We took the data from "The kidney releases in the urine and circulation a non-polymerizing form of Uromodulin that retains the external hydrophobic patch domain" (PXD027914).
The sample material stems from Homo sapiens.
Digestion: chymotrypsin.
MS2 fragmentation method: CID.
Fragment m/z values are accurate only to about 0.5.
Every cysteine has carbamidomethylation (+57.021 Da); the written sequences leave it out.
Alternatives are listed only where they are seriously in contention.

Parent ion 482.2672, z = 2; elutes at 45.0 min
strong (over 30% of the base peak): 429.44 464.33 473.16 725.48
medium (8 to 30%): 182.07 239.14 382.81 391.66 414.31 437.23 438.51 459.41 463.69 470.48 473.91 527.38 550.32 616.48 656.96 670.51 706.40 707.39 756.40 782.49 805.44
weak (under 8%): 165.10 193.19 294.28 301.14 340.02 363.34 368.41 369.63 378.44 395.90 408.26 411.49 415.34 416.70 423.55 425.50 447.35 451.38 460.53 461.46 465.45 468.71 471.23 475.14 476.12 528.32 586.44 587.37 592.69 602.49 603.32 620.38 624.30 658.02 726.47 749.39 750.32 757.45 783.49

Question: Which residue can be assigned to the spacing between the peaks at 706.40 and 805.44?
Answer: The residue mass of valine (V) is 99.07, which matches the gap of 99.04.

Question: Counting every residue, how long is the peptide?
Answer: Number of residues: 9.

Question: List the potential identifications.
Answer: TGVRLPTGY
Confidence: 0.99
Could also be: none close

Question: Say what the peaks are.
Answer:
m/z 182.07: y(1)
m/z 239.14: y(2)
m/z 414.31: b(4)
m/z 415.34: b(4) isotope
m/z 437.23: y(4)
m/z 473.16: prec-H2O++
m/z 527.38: b(5)
m/z 528.32: b(5) isotope
m/z 550.32: y(5)
m/z 706.40: y(6)
m/z 707.39: y(6) isotope
m/z 725.48: b(7)
m/z 726.47: b(7) isotope
m/z 782.49: b(8)
m/z 783.49: b(8) isotope
m/z 805.44: y(7)